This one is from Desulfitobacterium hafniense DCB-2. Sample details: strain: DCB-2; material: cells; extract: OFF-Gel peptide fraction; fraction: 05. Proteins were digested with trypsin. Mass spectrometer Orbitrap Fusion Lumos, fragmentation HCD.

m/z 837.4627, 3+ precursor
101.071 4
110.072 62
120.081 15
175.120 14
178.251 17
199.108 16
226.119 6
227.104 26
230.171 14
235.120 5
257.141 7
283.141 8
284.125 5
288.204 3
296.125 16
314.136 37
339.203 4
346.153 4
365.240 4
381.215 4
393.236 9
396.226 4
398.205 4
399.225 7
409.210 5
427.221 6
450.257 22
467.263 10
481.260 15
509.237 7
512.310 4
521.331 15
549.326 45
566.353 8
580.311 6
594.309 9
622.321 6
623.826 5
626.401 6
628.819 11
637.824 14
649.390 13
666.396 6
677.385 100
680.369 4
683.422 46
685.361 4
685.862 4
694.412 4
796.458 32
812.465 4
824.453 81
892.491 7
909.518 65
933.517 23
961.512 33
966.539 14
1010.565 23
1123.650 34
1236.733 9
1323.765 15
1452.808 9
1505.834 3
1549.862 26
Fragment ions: 175.120 = y1, 288.204 = y2, 626.401 = y5, 683.422 = y6, 812.465 = y7, 909.518 = y8, 1010.565 = y9, 1123.650 = y10, 1236.733 = y11, 1323.765 = y12, 1452.808 = y13, 1549.862 = y14, 393.236 = b1, 450.257 = b2, 549.326 = b3, 677.385 = b4, 824.453 = b5, 961.512 = b6, 481.260 = b6(2+), 594.309 = b8(2+), 637.824 = b9(2+), 666.396 = y6-17, 892.491 = y8-17, 628.819 = b9-18(2+), 685.361 = b10-18(2+), 365.240 = a1, 521.331 = a3, 649.390 = a4, 796.458 = a5, 933.517 = a6, 199.108 = int(TP), 226.119 = int(PQ), 227.104 = int(PE), 235.120 = int(HP), 283.141 = int(GPQ), 284.125 = int(PEG), 296.125 = int(PES-18), 314.136 = int(PES), 339.203 = int(PQI), 396.226 = int(GPQI), 427.221 = int(PESI), 509.237 = int(PEGPQ), 622.321 = int(PEGPQI), 101.071 = Q immonium, 110.072 = H immonium, 120.081 = F immonium, 230.171 = intact tag, 685.862 = b10-18(2+) isotope
Peptide candidates:
1. (tmt)-YGVQFHPESILTPEGPQILR (secure)
Mods: a TMT 6/10/11-plex tag on the N-terminus | Chemical formula: C113[13C]4H181N28[15N]O32 | Precursor mass error: +5.2 ppm | Intensity explained: 90% | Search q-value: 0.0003 | Source protein: Glutamine amidotransferase of anthranilate synthase (Dhaf_4376, B8FVH9) | Protein positions: 169-188 | Species: Desulfitobacterium hafniense | Order not fixed by the main ion series: P16-I18